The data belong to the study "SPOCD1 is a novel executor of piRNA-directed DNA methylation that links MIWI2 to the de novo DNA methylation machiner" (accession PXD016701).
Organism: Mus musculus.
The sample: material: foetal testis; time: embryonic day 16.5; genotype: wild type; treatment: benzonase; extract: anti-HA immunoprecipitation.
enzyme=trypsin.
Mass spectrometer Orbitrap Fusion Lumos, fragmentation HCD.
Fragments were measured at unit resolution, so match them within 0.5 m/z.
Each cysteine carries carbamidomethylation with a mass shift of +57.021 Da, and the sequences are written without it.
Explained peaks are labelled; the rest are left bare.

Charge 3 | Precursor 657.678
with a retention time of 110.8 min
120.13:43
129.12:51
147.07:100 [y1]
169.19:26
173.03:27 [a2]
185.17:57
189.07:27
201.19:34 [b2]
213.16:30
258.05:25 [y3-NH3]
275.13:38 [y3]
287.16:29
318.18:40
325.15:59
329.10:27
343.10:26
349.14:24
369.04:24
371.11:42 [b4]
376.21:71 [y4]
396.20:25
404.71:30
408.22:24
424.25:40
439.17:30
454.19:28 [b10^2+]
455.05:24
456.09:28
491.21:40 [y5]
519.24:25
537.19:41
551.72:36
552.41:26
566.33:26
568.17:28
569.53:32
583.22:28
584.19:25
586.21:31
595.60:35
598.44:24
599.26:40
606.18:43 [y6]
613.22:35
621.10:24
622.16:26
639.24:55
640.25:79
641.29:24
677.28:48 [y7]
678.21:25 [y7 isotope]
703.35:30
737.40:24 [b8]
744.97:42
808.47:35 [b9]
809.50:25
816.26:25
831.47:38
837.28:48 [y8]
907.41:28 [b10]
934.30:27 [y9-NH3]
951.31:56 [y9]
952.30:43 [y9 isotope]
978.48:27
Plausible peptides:
* ISLGLPVGAVINCADN(+0.98)TGAK, confident, 99%
Chemical formula: C84H143N23O29S; Theoretical neutral mass: 1970.0143 Da; From protein: Large ribosomal subunit protein uL14 (Rpl23, P62830); Measured neutral mass: 1970.012 Da; Order not fixed by the main ion series: I1-S2, L3-G4, L5-G8, G18-A19